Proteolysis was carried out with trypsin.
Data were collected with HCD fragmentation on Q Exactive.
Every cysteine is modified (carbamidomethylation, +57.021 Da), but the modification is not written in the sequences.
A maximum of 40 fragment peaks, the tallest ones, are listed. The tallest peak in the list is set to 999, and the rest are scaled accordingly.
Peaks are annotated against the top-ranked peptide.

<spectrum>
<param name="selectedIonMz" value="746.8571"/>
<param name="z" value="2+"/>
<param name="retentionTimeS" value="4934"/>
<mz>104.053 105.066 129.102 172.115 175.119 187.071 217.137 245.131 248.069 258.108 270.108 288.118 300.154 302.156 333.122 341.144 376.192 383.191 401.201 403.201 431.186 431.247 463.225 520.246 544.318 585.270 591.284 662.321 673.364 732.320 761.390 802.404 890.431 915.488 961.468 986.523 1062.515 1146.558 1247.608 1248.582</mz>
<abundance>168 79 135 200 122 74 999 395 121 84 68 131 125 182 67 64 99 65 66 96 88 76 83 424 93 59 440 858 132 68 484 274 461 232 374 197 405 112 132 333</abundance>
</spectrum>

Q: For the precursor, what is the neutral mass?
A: 1491.700 Da. Working: subtract the proton mass 1.00728 from the m/z, then multiply by 2.

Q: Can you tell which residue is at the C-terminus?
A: R, that is, arginine.

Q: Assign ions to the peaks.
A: {"y1 +R": 175.119, "y4 +SGG": 376.192, "y5 +S": 463.225, "y6 +G": 520.246, "y7 +A": 591.284, "y8 +A": 662.321, "y9 +V": 761.390, "y10 +E": 890.431, "y11 +A": 961.468, "y12 +T": 1062.515, "y14 +GE": 1248.582, "b2 +ML": 245.131, "b3 +G": 302.156, "b7": 732.320, "b6-H2O": 585.270, "a2": 217.137, "GE internal": 187.071, "GET-H2O internal": 270.108, "GET internal": 288.118, "LGE internal": 300.154, "LGET internal": 401.201, "imm M": 104.053}

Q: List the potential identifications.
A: MLGETAEVAAGSSGGR 0.99

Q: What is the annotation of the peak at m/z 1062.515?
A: The peak at m/z 1062.515 is the ion y12, which here means the last 12 residues (TAEVAAGSSGGR), charge 1+.

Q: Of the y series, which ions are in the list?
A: y1, y4, y5, y6, y7, y8, y9, y10, y11, y12 and y14.

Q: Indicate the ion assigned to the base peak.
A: Peak m/z 217.137 -> a2: the first 2 residues (ML), charge 1+, minus CO.

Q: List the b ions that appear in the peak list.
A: b2, b3 and b7.